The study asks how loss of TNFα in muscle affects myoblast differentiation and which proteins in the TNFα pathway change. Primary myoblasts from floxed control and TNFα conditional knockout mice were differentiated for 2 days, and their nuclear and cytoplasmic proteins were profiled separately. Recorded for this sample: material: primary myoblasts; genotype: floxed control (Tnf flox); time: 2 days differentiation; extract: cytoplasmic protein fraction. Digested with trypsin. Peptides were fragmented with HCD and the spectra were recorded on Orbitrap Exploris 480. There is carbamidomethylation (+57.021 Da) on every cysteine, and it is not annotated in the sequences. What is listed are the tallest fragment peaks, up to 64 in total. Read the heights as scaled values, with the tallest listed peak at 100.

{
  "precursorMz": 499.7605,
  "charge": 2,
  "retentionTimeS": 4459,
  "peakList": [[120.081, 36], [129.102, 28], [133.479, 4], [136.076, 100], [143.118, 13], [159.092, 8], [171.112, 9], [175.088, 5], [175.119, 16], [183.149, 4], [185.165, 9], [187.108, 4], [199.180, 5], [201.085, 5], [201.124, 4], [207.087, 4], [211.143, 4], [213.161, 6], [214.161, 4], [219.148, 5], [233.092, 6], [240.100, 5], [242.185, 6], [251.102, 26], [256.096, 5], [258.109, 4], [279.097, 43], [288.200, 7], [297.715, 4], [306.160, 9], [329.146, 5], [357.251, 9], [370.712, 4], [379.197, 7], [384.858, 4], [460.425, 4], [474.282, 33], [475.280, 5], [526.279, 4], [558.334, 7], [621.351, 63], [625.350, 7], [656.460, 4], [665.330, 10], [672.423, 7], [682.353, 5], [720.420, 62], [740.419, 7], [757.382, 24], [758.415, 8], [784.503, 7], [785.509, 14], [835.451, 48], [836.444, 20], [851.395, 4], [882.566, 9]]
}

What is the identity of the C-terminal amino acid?
R, arginine.

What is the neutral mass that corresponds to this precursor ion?
997.506 Da, where the mass equals 2 times (m/z − 1.00728).

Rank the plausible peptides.
YDVFWLR
Posterior probability: 99%

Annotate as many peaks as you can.
136.076 -> imm. Y, 621.351 -> y4, 720.420 -> y5, 835.451 -> y6, 279.097 -> b2, 120.081 -> imm. F, 474.282 -> y3, 251.102 -> a2, 175.119 -> y1, 159.092 -> imm. W, 288.200 -> y2

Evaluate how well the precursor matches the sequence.
The m/z calculates to 499.7584, so the error is +4.3 ppm.

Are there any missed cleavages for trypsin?
Count: 0.

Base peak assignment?
What appears at m/z 136.076 is imm. Y, namely the immonium ion of tyrosine.